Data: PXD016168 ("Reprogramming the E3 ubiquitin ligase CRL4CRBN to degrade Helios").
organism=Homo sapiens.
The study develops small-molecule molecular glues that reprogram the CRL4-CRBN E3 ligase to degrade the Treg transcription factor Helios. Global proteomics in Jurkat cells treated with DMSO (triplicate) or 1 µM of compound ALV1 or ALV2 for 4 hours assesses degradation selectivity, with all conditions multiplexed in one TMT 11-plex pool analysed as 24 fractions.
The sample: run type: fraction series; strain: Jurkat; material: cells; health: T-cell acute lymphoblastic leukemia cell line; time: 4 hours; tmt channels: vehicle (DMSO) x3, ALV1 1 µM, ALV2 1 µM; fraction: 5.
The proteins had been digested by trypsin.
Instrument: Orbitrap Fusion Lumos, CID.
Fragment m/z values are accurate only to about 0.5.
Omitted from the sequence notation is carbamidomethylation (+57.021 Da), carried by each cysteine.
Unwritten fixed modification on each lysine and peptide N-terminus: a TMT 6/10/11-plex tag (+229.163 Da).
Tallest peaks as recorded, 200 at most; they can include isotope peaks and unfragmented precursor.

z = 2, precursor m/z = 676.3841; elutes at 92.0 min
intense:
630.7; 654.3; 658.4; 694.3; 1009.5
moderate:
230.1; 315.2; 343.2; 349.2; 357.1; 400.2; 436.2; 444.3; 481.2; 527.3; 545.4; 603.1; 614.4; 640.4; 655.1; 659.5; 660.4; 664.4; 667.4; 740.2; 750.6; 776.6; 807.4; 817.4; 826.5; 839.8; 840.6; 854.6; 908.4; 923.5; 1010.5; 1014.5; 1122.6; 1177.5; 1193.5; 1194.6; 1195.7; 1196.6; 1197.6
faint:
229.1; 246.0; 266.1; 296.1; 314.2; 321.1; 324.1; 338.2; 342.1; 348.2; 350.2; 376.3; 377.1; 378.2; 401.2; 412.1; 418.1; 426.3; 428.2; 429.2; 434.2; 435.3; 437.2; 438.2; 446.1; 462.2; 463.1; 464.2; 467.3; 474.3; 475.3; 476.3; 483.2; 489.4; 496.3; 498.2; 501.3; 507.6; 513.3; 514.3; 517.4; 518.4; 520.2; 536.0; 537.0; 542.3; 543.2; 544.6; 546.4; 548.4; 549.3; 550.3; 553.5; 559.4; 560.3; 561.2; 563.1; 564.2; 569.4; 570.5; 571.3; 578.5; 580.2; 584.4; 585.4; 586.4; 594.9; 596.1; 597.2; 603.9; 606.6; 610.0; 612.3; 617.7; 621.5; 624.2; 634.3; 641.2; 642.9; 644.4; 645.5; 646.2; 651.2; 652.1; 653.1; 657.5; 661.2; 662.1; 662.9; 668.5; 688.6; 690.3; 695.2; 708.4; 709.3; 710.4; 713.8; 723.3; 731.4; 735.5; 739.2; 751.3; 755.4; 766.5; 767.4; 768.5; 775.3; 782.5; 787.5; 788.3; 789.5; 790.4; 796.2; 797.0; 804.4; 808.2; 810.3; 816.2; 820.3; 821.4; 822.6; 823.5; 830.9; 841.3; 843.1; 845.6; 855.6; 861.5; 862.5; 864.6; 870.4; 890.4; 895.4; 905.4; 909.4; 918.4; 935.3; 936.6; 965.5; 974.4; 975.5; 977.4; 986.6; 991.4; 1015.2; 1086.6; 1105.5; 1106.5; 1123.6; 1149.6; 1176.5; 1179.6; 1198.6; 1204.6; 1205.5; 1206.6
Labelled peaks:
338.2,y2 +YR
498.2,y3 +C
694.3,y5 +PV
807.4,y6 +I
908.4,y7 +T
1009.5,y8 +T
343.2,b1 +I
444.3,b2 +T
545.4,b3 +T
658.4,b4 +I
755.4,b5 +P
854.6,b6 +V
1014.5,b7 +C
1177.5,b8 +Y
321.1,y2-NH3
481.2,y3-NH3
527.3,b3-H2O
640.4,b4-H2O
315.2,a1
517.4,a3
667.4,p-H2O++
546.4,b3 M+1
659.5,b4 M+1
695.2,y5 M+1
855.6,b6 M+1
909.4,y7 M+1
1010.5,y8 M+1
Interpretation: ITTIPVCYR (secure)
Monoisotopic mass: 1350.7532 Da | Error: +0.3 ppm | Bonds covered: 8 of 8 | Source protein: DISP complex protein LRCH3 (LRCH3, Q96II8) | Location: 230-238 | Residues the ladder does not order: none